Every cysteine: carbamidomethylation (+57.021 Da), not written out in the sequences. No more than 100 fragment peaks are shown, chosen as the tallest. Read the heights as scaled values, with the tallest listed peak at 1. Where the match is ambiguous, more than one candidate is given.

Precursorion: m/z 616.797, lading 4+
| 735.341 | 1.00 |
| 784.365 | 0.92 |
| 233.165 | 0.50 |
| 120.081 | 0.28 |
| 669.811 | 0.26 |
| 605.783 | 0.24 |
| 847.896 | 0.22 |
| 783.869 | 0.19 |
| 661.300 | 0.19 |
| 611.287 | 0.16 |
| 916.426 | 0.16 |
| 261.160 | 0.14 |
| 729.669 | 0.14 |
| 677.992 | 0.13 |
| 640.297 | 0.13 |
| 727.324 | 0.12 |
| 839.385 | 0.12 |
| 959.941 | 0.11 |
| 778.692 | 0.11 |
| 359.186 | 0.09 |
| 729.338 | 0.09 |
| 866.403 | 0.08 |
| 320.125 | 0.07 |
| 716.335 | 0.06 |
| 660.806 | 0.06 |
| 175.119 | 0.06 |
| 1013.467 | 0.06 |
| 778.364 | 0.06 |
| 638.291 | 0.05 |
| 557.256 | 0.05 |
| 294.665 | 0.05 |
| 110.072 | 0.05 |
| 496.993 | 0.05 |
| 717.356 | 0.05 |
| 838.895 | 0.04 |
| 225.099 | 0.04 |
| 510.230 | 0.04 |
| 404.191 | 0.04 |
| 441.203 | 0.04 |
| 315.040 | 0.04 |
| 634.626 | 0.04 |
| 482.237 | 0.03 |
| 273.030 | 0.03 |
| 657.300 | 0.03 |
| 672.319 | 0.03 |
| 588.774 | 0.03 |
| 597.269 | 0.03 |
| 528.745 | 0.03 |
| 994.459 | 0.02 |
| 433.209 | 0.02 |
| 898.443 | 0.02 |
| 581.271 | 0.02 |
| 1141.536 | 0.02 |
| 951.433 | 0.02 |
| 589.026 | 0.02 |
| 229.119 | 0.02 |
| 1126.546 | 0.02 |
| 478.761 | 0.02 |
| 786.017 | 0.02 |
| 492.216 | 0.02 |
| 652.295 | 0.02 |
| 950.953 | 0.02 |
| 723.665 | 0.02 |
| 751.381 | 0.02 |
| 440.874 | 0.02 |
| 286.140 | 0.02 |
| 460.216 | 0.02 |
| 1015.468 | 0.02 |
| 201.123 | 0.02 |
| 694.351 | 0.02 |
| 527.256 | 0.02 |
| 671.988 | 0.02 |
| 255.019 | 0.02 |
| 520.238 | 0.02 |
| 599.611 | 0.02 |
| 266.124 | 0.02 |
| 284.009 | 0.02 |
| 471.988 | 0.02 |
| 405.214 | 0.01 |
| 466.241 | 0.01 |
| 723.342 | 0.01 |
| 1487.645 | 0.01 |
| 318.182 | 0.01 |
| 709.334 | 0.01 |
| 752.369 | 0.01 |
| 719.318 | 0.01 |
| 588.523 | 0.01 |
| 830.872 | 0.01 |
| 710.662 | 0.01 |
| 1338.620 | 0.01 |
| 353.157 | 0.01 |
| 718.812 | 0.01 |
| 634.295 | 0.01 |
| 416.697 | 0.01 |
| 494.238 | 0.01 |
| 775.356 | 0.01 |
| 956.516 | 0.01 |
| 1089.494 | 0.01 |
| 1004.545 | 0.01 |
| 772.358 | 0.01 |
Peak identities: 175.119 y1 +R, 294.665 y4²⁺ +QRE, 359.186 y5²⁺ +E, 416.697 y6²⁺ +D, 460.216 y7²⁺ +S, 528.745 y8²⁺ +H, 557.256 y9²⁺ +G, 605.783 y10²⁺ +P, 404.191 y10³⁺, 1338.620 y11 +Q, 669.811 y11²⁺, 727.324 y12²⁺ +D, 783.869 y13²⁺ +L, 847.896 y14²⁺ +Q, 916.426 y15²⁺ +H, 611.287 y15³⁺, 959.941 y16²⁺ +S, 640.297 y16³⁺, 677.992 y17³⁺ +L, 716.335 y18³⁺ +D, 735.341 y19³⁺ +G, 784.365 y20³⁺ +F, 588.523 y20⁴⁺, 261.160 b2 +IF, 318.182 b3 +G, 433.209 b4 +D, 898.443 b8, 1126.546 b10 +LD, 597.269 y10-NH3²⁺, 660.806 y11-H2O²⁺, 661.300 y11-NH3²⁺, 718.812 y12-NH3²⁺, 775.356 y13-NH3²⁺, 838.895 y14-H2O²⁺, 839.385 y14-NH3²⁺, 951.433 y16-NH3²⁺, 752.369 b7-H2O, 233.165 a2, 405.214 a4, 201.123 internal LS, 225.099 internal SH, 229.119 internal DL, 266.124 internal HQ, 286.140 internal GDL, 320.125 internal FGD, 353.157 internal SHQ, 466.241 internal LSHQ, 494.238 internal HQLD, 110.072 immonium H, 120.081 immonium F, 588.774 y20⁴⁺ isotope, 589.026 y20⁴⁺ 2nd isotope, 719.318 y12-NH3²⁺ isotope
Likeliest peptide: IFGDLSHQLDQPGHSDEQRER (prob. 99%)
PTMs: none; Monoisotopic mass: 2463.1527 Da; Organism: Homo sapiens; Precursor neutral mass: 2463.159 Da; Stretches of unproven order: Q18-E20

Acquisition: Origin (species): Homo sapiens. Digestion of the proteins employed trypsin. Frag. method: HCD.